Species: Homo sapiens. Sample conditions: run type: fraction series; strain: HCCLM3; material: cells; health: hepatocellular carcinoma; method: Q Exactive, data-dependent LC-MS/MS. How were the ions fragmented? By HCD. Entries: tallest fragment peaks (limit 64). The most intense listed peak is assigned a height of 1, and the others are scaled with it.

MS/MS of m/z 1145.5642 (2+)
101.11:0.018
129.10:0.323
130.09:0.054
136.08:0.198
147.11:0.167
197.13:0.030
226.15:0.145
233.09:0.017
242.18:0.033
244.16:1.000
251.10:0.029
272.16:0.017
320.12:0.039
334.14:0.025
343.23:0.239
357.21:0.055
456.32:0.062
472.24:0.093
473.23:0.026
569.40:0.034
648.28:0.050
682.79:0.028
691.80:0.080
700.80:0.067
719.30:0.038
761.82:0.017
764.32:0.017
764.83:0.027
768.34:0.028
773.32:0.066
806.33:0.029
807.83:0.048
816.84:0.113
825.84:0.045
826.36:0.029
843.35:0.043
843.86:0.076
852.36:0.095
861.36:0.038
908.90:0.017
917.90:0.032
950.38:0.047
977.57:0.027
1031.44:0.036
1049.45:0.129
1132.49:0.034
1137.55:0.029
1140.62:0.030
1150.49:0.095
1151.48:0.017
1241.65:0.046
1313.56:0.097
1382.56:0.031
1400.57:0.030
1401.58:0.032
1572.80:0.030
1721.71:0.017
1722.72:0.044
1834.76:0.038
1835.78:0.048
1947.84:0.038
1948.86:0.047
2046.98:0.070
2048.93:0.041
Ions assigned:
147.11 y1
244.16 y2
343.23 y3
456.32 y4
569.40 y5
977.57 y9
1140.62 y10
1241.65 y11
2048.93 y19
242.18 b2
357.21 b3
472.24 b4
719.30 b6
806.33 b7
950.38 b9
1049.45 b10
1150.49 b11
1313.56 b12
1400.57 b13
700.80 b13++
825.84 b15++
1721.71 b16
861.36 b16++
917.90 b17++
2046.98 b19
129.10 y1-H2O
130.09 y1-NH3
226.15 y2-H2O
1031.44 b10-H2O
1132.49 b11-H2O
648.28 b12-H2O++
1382.56 b13-H2O
691.80 b13-H2O++
773.32 b14-H2O++
816.84 b15-H2O++
852.36 b16-H2O++
908.90 b17-H2O++
101.11 a1
197.13 int(VP)
233.09 int(YS-H2O)
251.10 int(YS)
272.16 int(SAL)
136.08 Y immonium
1401.58 b13 isotope
Best match: KLDDSC(+57.02)SGSVTYSYSALIVPK
Certainty: very strong, 99%
Modified residues: carbamidomethylation on C6
Precursor mass error: -2.6 ppm
Intensity explained: 85%
Protein: Transcriptional regulator ATRX (ATRX, P46100)
Precursor neutral mass: 2289.114 Da
Order taken from the database: K1-L2, S5-C6, G8-S9, Y14-S15